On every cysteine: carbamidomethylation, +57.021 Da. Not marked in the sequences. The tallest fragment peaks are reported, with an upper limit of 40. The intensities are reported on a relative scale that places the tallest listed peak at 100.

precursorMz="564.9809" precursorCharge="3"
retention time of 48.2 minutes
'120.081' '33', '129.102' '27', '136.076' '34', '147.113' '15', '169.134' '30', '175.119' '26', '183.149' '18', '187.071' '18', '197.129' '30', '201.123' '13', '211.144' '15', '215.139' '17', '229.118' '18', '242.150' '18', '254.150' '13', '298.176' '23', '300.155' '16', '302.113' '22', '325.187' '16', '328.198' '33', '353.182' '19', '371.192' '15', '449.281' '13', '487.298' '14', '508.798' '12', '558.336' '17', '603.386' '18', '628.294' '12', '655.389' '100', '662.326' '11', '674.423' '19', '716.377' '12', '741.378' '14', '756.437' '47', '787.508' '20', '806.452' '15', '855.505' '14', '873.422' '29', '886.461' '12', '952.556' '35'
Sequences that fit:
1. EGIAIDAAPVTPAQLAR (high)
Mods: none
Elemental formula: C74H125N21O24
Explained intensity: 57%
Bonds covered: 10 of 16
From protein: Aspartyl/glutamyl-tRNA(Asn/Gln) amidotransferase subunit B (gatB, Q0KFG1)
Location: 364-380
Taxon: Cupriavidus necator
Neutral mass: 1691.921 Da
Residues the ladder does not order: E1-G2, I5-A8, Q14-A16
Marked peaks:
- 655.39: y6
- 756.44: y7
- 952.56: y9
- 328.20: y6++
- 197.13: internal-PV
- 169.13: internal-PV-CO
- 175.12: y1
- 298.18: internal-PVT
- 353.18: b4-H2O
- 242.15: internal-QL
- 229.12: internal-ID
- 187.07: b2
- 558.34: y5
- 300.16: b3
- 371.19: b4
- 487.30: y4
- 855.51: y8
- 741.38: b8
- 201.12: internal-VT

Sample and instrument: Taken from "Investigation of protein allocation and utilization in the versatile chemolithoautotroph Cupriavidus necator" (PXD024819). This sample is of Cupriavidus necator H16 origin. Sample conditions: strain: H16 (DSM 428); genome: GCA_000009285.2; material: whole cells; setting: chemostat steady state; medium: minimal medium, ammonium limitation (fructose carbon source); dilution rate: 0.20 per hour. Digestion of the proteins employed trypsin. For these measurements the instrument was Q Exactive HF and fragmentation was done by HCD.